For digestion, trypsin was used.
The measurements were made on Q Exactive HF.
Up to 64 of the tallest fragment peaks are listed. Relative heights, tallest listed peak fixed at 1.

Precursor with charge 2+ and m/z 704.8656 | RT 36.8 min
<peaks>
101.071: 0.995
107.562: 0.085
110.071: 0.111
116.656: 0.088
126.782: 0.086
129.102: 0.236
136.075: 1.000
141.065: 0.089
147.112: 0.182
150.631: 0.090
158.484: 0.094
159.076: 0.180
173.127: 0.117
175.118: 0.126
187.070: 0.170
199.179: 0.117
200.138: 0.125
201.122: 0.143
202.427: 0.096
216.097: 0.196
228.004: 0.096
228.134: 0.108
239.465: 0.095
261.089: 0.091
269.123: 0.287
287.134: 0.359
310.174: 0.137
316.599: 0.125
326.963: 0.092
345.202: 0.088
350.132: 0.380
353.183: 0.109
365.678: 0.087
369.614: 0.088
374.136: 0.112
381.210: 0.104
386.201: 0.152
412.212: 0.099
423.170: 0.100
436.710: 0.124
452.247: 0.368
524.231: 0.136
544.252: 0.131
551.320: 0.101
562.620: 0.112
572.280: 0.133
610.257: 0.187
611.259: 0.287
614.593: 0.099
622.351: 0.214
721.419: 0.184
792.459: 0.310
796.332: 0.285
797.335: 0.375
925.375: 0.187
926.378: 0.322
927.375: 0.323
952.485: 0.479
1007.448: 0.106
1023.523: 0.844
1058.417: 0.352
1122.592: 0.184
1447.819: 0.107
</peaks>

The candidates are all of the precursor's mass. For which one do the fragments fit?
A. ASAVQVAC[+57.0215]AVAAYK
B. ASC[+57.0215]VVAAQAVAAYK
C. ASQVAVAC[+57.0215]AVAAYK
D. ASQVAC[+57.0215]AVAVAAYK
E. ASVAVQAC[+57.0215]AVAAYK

The peptide is ASQVAC[+57.0215]AVAVAAYK (D). The b and y ions that match come to 8 for A, 7 for B, 12 for C, 14 for D and 7 for E.

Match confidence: very high, 99%
What each peak is: 101.07 imm. Q | 129.10 y1-H2O | 136.08 imm. Y | 141.07 b2-H2O | 147.11 y1 | 159.08 b2 | 269.12 b3-H2O | 287.13 b3 | 310.17 y2 | 381.21 y3 | 386.20 b4 | 452.25 y4 | 551.32 y5 | 622.35 y6 | 721.42 y7 | 792.46 y8 | 952.49 y9 | 1023.52 y10 | 1122.59 y11
Apparently also in the isolation window: GEYMEWSSC[+57.0215]TR [z=2] - 175.12 y1 | 187.07 b2 | 350.13 b3 | 610.26 y5 | 796.33 y6 | 925.38 y7